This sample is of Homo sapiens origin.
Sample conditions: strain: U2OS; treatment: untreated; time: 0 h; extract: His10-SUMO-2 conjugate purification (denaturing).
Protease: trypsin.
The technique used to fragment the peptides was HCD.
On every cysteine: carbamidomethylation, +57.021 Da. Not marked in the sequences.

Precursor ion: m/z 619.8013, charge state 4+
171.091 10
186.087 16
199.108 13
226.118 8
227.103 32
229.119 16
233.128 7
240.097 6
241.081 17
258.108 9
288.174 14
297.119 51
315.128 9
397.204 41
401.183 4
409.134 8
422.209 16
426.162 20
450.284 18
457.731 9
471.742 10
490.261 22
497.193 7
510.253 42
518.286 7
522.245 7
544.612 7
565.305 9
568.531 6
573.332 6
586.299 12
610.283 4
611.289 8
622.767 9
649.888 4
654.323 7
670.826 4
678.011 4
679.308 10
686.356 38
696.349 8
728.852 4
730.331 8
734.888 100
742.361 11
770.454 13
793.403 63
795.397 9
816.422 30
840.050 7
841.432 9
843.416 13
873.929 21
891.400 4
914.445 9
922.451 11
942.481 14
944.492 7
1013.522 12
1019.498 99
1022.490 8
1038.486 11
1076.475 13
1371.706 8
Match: EGQEATCSRPQIVPEPMDFRK at M+1 90%
Modifications: only the fixed ones
Molecular formula: C104H167N31O35S2
Monoisotopic mass: 2474.1682 Da
Matched intensity: 49%
Backbone bonds with an ion: 11 of 20
Protein match: Nuclear autoantigen Sp-100 (SP100, P23497)
Observed mass: 2475.176 Da (M+1 peak)
Fragment ions:
186.087 int. GQ
199.108 int. PE-CO
226.118 int. PQ
227.103 int. PE
240.097 int. QE-H2O
258.108 int. QE
297.119 b3-H2O+
315.128 b3+
397.204 y6++
426.162 b4-H2O+
450.284 y3+
497.193 b5-H2O+
510.253 y8++
565.305 y4+
622.767 b11++
654.323 y16+++
678.011 y17+++
679.308 b12++
696.349 y5+
728.852 b13++
793.403 y6+
841.432 y14-H2O++
922.451 y7+
1019.498 y8+